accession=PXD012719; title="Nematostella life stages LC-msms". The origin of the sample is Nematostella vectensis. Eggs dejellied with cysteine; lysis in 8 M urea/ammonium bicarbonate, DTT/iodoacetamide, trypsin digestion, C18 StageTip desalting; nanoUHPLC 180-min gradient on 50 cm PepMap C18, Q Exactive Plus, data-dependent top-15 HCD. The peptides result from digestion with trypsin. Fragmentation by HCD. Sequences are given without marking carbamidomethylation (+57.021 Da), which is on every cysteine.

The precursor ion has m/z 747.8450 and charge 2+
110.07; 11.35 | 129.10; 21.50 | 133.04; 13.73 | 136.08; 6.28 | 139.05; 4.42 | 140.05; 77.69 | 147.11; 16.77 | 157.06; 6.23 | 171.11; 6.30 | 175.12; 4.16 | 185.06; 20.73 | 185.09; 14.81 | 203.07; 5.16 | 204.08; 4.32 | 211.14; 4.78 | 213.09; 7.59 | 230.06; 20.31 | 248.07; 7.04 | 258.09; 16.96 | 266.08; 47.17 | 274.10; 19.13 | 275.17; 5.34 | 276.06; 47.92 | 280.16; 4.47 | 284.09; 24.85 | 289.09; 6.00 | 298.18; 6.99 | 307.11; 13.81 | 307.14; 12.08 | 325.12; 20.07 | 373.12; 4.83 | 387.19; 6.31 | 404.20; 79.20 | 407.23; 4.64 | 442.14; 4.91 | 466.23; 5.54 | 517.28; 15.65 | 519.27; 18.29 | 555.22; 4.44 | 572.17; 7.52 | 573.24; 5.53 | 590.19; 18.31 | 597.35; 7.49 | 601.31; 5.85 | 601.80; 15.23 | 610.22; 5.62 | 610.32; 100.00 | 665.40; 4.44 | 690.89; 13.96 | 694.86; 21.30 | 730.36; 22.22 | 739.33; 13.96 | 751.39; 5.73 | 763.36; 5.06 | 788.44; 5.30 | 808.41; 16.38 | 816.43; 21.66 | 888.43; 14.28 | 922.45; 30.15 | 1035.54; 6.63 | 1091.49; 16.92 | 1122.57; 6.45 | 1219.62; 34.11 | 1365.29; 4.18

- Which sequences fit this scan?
  CDPSINGPHLPCK, probability 0.99

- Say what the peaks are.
  147.11 (y(1)), 307.14 (y(2)), 404.20 (y(3)), 517.28 (y(4)), 751.39 (y(6)), 808.41 (y(7)), 922.45 (y(8)), 1035.54 (y(9)), 1122.57 (y(10)), 1219.62 (y(11)), 610.32 (y(11) 2+), 276.06 (b(2)), 373.12 (b(3)), 573.24 (b(5)), 1091.49 (b(10)), 129.10 (y(1)-H2O), 601.31 (y(11)-H2O 2+), 601.80 (y(11)-NH3 2+), 442.14 (b(4)-H2O), 555.22 (b(5)-H2O), 133.04 (a(1)), 248.07 (a(2)), 739.33 (parent-NH3 2+), 185.09 (internal-PS), 211.14 (internal-LP), 213.09 (internal-DP), 258.09 (internal-PC), 280.16 (internal-PSI-H2O), 298.18 (internal-PSI), 110.07 (imm(H))